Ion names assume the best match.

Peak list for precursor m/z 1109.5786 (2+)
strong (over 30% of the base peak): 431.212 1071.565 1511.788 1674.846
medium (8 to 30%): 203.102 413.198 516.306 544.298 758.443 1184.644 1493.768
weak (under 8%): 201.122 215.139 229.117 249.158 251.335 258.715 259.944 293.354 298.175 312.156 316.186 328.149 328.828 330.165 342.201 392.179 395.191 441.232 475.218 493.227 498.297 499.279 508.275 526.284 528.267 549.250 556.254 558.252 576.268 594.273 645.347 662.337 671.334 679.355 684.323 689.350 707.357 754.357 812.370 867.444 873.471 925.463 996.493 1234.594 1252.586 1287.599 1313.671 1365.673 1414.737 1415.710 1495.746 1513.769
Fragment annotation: 201.122: internal LD-CO | 203.102: b2 | 215.139: internal TL | 229.117: internal LD | 298.175: b3-H2O | 312.156: internal TLD-H2O | 316.186: b3 | 328.149: internal PTE | 330.165: internal TLD | 342.201: internal LDI | 392.179: internal DIY | 413.198: b4-H2O | 431.212: b4 | 441.232: internal PTEL | 499.279: y4-NH3 | 516.306: y4 | 526.284: b5-H2O | 544.298: b5 | 645.347: y5 | 689.350: b6-H2O | 707.357: b6 | 758.443: y6 | 873.471: y7 | 1071.565: y9 | 1184.644: y10 | 1313.671: y11 | 1414.737: y12 | 1493.768: y13-H2O | 1511.788: y13 | 1674.846: y14
Possible identities:
  TTLDIYPTELPTDLEQQLK [0.99]
PTMs: none | Molecular formula: C99H160N22O35 | Calculated mass: 2217.1416 Da | Error: +0.5 ppm | Intensity explained: 80% | Precursor neutral mass: 2217.143 Da

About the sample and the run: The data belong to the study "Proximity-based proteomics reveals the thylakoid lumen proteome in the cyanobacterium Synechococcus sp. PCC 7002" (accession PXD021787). Organisms in this study: Synechococcus sp. and Picosynechococcus sp. PCC 7002. Experimental condition: strain: PCC 7002; material: cells; medium: A+ medium, 37 °C, continuous light; treatment: biotin-phenol 2.5 mM 30 min then H2O2 10 mM 1 min (APEX2 labelling); extract: streptavidin enrichment of biotinylated proteins, on-bead trypsin digest. The proteins were cleaved with trypsin. Acquisition instrument: Q Exactive HF-X. Charge deconvolution was applied to those fragments whose charge was readable.